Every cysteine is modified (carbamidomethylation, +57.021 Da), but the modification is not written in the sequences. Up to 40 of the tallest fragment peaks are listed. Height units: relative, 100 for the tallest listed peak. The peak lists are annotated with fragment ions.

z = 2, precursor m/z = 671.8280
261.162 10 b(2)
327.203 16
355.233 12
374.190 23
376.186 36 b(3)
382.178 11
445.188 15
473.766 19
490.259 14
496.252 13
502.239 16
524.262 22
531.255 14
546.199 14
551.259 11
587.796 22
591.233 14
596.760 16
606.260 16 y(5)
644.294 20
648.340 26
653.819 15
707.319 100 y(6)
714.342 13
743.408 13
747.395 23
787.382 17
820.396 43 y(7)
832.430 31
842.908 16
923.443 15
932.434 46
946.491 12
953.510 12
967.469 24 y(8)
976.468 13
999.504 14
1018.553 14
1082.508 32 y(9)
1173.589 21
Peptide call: FIDFITNMDAR
Reliability: 0.99
Theoretical neutral mass: 1341.6387 Da
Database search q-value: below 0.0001
Species: Caulobacter vibrioides
Observed mass: 1341.641 Da
Order taken from the database: F1-I2, N7-R11

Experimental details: The analysed material came from Caulobacter vibrioides NA1000. Sample conditions: strain: NA1000; material: whole cells. The digesting enzyme was trypsin. The experiment used timsTOF Pro as its mass spectrometer.